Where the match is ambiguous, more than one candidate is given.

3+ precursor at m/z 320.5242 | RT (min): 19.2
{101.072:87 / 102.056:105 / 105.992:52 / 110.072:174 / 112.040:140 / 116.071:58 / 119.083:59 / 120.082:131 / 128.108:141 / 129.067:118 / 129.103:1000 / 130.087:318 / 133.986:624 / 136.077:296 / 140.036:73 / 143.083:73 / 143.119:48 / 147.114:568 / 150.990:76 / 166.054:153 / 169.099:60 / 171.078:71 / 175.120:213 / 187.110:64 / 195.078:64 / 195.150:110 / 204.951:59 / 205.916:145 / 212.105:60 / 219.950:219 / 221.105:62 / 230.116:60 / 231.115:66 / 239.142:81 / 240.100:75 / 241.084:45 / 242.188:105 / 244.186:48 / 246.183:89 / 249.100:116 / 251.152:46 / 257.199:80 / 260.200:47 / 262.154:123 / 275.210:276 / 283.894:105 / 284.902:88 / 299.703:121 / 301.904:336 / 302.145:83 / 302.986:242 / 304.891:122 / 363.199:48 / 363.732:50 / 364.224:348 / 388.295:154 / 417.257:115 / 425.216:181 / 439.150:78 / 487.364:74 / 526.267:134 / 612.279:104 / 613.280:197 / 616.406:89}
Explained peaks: 129.103 y1-18 | 147.114 y1 | 364.224 y6-17^2 | 130.087 y1-17 | 275.210 y2 | 388.295 y3 | 299.703 y5-18^2 | 102.056 imm E | 616.406 y5 | 101.072 imm Q | 257.199 y2-18 | 487.364 y4 | 363.732 y6-18^2 | 244.186 y4^2
Best hit: NTQEVIKK [confident]
PTMs: none | Precursor error: +6.3 ppm | Matched intensity: 35% | Measured neutral mass: 958.551 Da

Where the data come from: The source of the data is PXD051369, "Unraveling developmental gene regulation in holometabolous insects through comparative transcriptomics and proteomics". Sampled organism(s): Bombyx mori. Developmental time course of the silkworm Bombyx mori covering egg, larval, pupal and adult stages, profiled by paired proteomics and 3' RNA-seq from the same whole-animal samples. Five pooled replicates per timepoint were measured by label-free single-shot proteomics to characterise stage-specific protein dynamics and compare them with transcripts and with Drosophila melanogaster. Sample conditions: material: whole animal; time: egg, freshly laid (white); stage: egg. Digestion was done with trypsin. For these measurements the instrument was Orbitrap Exploris 480 and fragmentation was done by HCD.